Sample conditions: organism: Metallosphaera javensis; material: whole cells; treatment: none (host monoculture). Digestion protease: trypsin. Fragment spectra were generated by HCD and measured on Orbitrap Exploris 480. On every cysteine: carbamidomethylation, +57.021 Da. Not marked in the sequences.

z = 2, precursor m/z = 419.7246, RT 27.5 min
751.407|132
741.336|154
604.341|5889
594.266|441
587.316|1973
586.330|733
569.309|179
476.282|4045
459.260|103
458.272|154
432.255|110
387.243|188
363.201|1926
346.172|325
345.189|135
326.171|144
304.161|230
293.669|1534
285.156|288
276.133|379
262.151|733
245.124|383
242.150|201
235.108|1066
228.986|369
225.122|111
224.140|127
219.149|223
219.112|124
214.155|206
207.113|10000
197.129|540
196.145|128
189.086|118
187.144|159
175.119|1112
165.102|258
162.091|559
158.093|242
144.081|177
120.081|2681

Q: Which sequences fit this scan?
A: {"SFQLTSR": "99%"}

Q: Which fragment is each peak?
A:
- 207.113: a(2)
- 604.341: y(5)
- 476.282: y(4)
- 120.081: immonium F
- 587.316: y(5)-NH3
- 363.201: y(3)
- 293.669: y(5)-H2O++
- 175.119: y(1)
- 235.108: b(2)
- 262.151: y(2)
- 586.330: y(5)-H2O
- 245.124: y(2)-NH3
- 276.133: int FQ
- 346.172: y(3)-NH3
- 158.093: y(1)-NH3
- 214.155: int QL-CO
- 242.150: int QL
- 458.272: y(4)-H2O
- 345.189: y(3)-H2O
- 751.407: y(6)
- 189.086: int TS
- 459.260: y(4)-NH3

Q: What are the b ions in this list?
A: b2.